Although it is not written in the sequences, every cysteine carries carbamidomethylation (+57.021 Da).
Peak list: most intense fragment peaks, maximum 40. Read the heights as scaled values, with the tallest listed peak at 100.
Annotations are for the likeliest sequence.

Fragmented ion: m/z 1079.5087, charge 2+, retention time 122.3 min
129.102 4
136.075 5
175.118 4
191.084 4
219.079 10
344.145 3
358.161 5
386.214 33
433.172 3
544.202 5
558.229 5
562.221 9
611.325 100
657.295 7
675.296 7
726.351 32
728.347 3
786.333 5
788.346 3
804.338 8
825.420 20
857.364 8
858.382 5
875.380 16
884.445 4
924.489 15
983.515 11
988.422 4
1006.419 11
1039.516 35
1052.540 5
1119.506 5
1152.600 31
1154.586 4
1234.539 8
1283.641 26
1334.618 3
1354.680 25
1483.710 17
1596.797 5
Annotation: 175.118 is y(1), 191.084 is a(2), 219.079 is b(2), 344.145 is int VDE, 358.161 is int DEL, 386.214 is y(4), 433.172 is b(4), 544.202 is b(5)-H2O, 562.221 is b(5), 611.325 is y(6), 657.295 is b(6)-H2O, 675.296 is b(6), 726.351 is y(7), 786.333 is b(7)-H2O, 804.338 is b(7), 825.420 is y(8), 857.364 is b(8)-H2O, 875.380 is b(8), 924.489 is y(9), 1006.419 is b(9), 1039.516 is y(10), 1119.506 is b(10), 1152.600 is y(11), 1234.539 is b(11), 1283.641 is y(12), 1354.680 is y(13), 1483.710 is y(14), 1596.797 is y(15)
Peptide: SMVDELEAMLDVVDPQPGGR (prob. 0.99)
Modified residues: none
Calculated monoisotopic mass: 2157.0082 Da
Mass error: -2.5 ppm
Share of listed intensity explained: 89%
Bond coverage: 14 of 19
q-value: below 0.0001
Observed mass: 2157.003 Da

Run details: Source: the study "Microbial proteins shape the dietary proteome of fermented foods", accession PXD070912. Sample details: material: tempeh; extract: SDS lysate, S-Trap tryptic peptides. Proteins were proteolysed with trypsin. The mass spectrometer used was Orbitrap Exploris 480, with HCD as the fragmentation method.